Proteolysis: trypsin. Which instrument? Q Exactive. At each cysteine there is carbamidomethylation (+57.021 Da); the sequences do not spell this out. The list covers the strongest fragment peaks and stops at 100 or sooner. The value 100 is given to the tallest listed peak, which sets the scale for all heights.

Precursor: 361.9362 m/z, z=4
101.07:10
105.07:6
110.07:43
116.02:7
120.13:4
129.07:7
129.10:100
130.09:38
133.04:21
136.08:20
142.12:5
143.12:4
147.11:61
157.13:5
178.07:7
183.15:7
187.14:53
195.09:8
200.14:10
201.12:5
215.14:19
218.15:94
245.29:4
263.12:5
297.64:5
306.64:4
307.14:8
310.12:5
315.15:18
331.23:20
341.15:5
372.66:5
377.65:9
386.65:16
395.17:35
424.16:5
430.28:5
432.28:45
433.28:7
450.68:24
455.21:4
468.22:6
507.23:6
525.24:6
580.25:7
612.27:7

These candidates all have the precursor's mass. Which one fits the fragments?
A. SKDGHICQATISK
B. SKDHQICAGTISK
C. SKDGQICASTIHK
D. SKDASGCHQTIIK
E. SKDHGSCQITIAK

Answer: E
Matched b and y ion counts: 3 for A, 2 for B, 1 for C, 2 for D and 12 for E.

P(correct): 0.99
Annotation:
y1-18 129.10
y2 218.15
y1 147.11
internal IT-28 187.14
y4 432.28
imm H 110.07
y1-17 130.09
b8^2 450.68
imm C(cam) 133.04
y3 331.23
internal IT 215.14
b7^2 386.65
y2-18 200.14
imm Q 101.07
b7-18^2 377.65
internal HG 195.09
b6 612.27
b5 525.24
b9^2 507.23
b4 468.22
b6-18^2 297.64
internal DHG 310.12
b5^2 263.12
y2-17 201.12
b6^2 306.64